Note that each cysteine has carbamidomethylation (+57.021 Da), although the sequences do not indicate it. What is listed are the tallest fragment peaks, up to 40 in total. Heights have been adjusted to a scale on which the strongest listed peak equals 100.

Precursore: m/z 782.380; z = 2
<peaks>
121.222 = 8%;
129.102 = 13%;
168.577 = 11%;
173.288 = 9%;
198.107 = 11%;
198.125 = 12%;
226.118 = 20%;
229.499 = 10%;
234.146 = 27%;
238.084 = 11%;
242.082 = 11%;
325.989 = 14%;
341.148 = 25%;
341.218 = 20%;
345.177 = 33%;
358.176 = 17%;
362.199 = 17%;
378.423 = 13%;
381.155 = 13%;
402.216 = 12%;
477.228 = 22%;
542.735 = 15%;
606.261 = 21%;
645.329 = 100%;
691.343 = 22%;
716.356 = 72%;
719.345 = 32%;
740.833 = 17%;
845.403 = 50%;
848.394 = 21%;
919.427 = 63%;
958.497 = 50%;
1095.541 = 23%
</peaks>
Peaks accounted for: 234.15 -> y(2) +SK | 362.20 -> y(3) +Q | 477.23 -> y(4) +D | 645.33 -> y(6) +PA | 716.36 -> y(7) +A | 845.40 -> y(8) +E | 958.50 -> y(9) +L | 1095.54 -> y(10) +H | 226.12 -> b(2) +PQ | 341.15 -> b(3) +D | 606.26 -> b(5) +QH | 719.35 -> b(6) +L | 848.39 -> b(7) +E | 919.43 -> b(8) +A | 129.10 -> y(1)-18 | 345.18 -> y(3)-17 | 198.13 -> a(2) | 381.16 -> internal-DQH
Candidates, best first:
* PQDQHLEAPADQSK (90%)
Modified residues: none | Chemical formula: C65H102N20O25 | Explained intensity: 75% | Protein match: Small ribosomal subunit protein mS23 (MRPS23, Q9Y3D9) | Location: 172-185 | Organism: Homo sapiens | Measured neutral mass: 1562.745 Da | Order not shown by the fragments: P1-Q2, P9-A10, S13-K14

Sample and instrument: The sample was prepared from Homo sapiens. Peptides were fragmented with HCD.